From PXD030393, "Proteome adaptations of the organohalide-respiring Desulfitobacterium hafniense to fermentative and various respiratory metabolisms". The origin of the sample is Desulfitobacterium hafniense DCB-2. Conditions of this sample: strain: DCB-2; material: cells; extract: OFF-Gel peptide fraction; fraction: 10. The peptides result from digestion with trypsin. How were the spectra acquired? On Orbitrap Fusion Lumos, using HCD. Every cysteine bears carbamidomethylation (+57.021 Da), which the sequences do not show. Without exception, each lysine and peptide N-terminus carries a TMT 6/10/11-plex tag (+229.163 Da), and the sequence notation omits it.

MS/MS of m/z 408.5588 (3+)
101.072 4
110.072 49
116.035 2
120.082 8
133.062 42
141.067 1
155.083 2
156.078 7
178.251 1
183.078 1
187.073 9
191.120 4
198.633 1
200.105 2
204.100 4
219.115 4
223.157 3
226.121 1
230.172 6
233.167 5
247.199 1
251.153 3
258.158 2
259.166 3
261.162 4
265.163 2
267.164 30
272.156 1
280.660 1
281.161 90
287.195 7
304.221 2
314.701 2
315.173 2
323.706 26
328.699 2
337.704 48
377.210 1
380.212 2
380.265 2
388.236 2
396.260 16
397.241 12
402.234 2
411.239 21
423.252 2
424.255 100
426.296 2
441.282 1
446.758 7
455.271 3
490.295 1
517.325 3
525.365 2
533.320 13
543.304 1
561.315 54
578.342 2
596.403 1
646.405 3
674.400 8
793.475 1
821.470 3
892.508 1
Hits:
1) GHHLFAQAN - 0.99
Monoisotopic mass: 1222.6410 Da
Explained intensity: 81%
Backbone bonds with an ion: 8 of 8
Source protein: Fatty acid biosynthesis transcriptional regulator (Dhaf_3822, B8FRS8)
Organism: Desulfitobacterium hafniense
Order taken from the database: none
Labelled peaks:
101.072 4 Imm-Q
110.072 49 Imm-H
116.035 2 y1-NH3
120.082 8 Imm-F
133.062 42 y1
141.067 1 none
155.083 2 none
156.078 7 none
178.251 1 none
183.078 1 none
187.073 9 y2-NH3
191.120 4 int FA-CO
198.633 1 none
200.105 2 int AQ
204.100 4 y2
219.115 4 int FA
223.157 3 int HL-CO
226.121 1 none
230.172 6 tag ion
233.167 5 int LF-CO
247.199 1 none
251.153 3 int HL
258.158 2 none
259.166 3 none
261.162 4 int LF
265.163 2 none
267.164 30 none
272.156 1 b3-H2O++
280.660 1 none
281.161 90 b3++
287.195 7 b1
304.221 2 none
314.701 2 none
315.173 2 none
323.706 26 none
328.699 2 b4-H2O++
337.704 48 b4++
377.210 1 none
380.212 2 none
380.265 2 none
388.236 2 none
396.260 16 a2
397.241 12 none
402.234 2 b5-H2O++
411.239 21 b5++
423.252 2 none
424.255 100 b2
426.296 2 none
441.282 1 none
446.758 7 b6++
455.271 3 none
490.295 1 none
517.325 3 none
525.365 2 none
533.320 13 a3
543.304 1 b3-H2O
561.315 54 b3
578.342 2 none
596.403 1 none
646.405 3 a4
674.400 8 b4
793.475 1 a5
821.470 3 b5
892.508 1 b6